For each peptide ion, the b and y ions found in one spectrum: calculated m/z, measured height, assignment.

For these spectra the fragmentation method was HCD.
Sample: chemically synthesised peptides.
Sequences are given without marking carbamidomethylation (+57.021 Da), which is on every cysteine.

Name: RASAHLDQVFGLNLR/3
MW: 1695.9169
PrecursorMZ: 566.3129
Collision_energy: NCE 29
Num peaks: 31
158.092 1 b3++
175.119 4 y1+
262.140 29 b5++
288.203 1 y2+
315.178 1 b3+
318.682 12 b6++
360.214 4 y6++
376.196 61 b7++
386.215 10 b4+
402.246 5 y3+
440.225 100 b8++
489.759 44 b9++
515.330 5 y4+
523.274 32 b5+
563.294 8 b10++
572.352 38 y5+
591.804 5 b11++
636.358 5 b6+
648.346 2 b12++
656.362 2 y11++
705.368 1 b13++
719.420 78 y6+
735.397 1 y13++
751.385 11 b7+
761.910 1 b14++
818.488 20 y7+
879.443 6 b8+
946.547 14 y8+
978.512 2 b9+
1061.574 16 y9+
1174.658 3 y10+

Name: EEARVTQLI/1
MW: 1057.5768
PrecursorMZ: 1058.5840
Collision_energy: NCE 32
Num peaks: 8
486.231 18 b4+
585.299 7 b5+
686.347 7 b6+
729.462 4 y6+
800.499 100 y7+
814.405 8 b7+
927.489 17 b8+
929.541 18 y8+

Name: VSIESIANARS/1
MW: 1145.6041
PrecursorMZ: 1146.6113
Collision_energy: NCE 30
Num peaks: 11
262.151 8 y2+
333.188 12 y3+
429.234 13 b4+
447.231 5 y4+
516.266 15 b5+
518.268 12 y5+
631.352 11 y6+
700.388 12 b7+
718.384 100 y7+
885.468 8 b9+
1041.569 62 b10+

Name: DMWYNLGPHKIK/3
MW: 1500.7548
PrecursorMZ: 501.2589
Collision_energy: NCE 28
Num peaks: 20
147.113 6 y1+
247.075 10 b2+
260.197 4 y2+
263.179 1 y4++
311.705 1 y5++
340.216 2 y6++
388.292 3 y3+
396.758 3 y7++
433.154 3 b3+
453.780 11 y8++
525.351 1 y4+
535.311 57 y9++
596.217 1 b4+
622.404 6 y5+
628.351 100 y10++
679.425 13 y6+
693.871 1 y11++
792.509 6 y7+
906.552 12 y8+
1069.615 3 y9+

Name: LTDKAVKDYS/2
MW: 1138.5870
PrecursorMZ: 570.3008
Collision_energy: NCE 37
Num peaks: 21
106.050 23 y1+
215.139 46 b2+
269.113 49 y2+
330.166 10 b3+
384.140 3 y3+
405.721 27 y7++
436.248 27 b8++
458.261 23 b4+
463.235 17 y8++
512.235 100 y4+
513.759 42 y9++
517.779 12 b9++
529.298 61 b5+
611.304 45 y5+
628.366 38 b6+
682.341 57 y6+
756.461 4 b7+
810.436 32 y7+
871.488 18 b8+
925.463 29 y8+
1026.510 16 y9+